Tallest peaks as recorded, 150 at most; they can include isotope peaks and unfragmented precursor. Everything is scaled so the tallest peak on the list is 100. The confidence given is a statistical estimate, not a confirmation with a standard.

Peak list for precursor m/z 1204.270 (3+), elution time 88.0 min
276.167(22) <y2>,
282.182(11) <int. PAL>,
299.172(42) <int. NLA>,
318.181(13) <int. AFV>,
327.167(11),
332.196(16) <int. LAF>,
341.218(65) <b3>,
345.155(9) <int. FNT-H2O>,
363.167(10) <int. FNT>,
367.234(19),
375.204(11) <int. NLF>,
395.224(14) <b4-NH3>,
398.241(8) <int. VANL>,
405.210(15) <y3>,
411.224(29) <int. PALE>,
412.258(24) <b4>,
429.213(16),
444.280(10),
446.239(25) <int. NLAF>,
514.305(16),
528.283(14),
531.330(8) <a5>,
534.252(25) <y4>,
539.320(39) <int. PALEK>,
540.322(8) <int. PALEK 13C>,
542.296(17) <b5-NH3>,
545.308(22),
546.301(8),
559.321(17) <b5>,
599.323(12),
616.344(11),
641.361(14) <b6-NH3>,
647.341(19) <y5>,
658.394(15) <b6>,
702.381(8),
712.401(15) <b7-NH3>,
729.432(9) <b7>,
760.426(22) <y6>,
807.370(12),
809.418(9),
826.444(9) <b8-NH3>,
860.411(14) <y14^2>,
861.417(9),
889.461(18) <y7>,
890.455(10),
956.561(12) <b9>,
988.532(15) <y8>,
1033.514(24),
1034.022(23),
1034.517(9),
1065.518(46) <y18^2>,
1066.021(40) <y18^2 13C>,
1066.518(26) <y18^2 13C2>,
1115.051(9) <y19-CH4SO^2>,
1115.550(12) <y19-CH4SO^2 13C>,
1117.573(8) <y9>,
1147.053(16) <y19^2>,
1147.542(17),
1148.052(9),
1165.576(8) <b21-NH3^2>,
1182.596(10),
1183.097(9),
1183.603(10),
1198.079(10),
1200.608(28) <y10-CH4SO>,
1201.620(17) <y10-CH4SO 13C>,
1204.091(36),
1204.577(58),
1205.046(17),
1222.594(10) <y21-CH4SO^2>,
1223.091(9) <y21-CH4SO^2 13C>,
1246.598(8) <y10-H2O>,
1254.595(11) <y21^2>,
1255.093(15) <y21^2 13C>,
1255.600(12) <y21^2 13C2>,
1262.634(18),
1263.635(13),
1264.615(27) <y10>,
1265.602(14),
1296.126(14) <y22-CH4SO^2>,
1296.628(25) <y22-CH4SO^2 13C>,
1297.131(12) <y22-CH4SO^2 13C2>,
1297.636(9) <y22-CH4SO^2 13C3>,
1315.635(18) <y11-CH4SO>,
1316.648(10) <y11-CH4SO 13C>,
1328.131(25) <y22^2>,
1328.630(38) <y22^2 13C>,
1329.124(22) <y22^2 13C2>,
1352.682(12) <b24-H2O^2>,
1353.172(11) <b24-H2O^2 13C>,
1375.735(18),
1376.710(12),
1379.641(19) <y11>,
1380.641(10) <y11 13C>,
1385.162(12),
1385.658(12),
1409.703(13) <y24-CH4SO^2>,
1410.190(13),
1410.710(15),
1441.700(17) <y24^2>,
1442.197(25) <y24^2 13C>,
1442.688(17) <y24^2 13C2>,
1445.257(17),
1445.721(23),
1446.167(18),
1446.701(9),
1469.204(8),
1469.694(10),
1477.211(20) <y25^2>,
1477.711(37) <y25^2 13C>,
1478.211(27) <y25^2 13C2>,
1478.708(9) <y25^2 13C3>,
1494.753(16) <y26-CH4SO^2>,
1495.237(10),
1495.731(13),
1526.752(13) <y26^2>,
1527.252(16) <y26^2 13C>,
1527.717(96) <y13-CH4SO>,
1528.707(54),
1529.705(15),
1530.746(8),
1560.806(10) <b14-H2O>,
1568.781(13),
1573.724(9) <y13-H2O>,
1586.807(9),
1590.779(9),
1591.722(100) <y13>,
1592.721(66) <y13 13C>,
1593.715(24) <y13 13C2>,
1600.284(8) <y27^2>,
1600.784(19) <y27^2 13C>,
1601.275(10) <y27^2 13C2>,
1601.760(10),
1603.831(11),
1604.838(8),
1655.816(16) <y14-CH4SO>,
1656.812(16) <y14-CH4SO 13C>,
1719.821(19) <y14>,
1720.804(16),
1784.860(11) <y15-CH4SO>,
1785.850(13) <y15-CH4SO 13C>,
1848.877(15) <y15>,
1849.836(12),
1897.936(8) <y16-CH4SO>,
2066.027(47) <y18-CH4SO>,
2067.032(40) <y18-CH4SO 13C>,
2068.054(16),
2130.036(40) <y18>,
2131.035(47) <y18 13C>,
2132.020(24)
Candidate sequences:
* LNLAFVANLFNTYPALEKPDDM[Oxidation]EVELIEETR | confident
Formula: C162H252N38O53S
Calculated mass: 3609.7913 Da
Backbone bonds with an ion: 22 of 30
From protein: Uncharacterized protein (DPMN_006176, A0A9D4RXI0)
Stretches of unproven order: L1-L3, N8-L9, N11-T12, P14-L16, P19-D20, T30-R31

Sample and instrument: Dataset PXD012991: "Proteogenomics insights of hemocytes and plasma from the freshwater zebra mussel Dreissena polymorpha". The sample was obtained from Dreissena polymorpha. Protease for the digest: trypsin. Spectra were acquired on Q Exactive.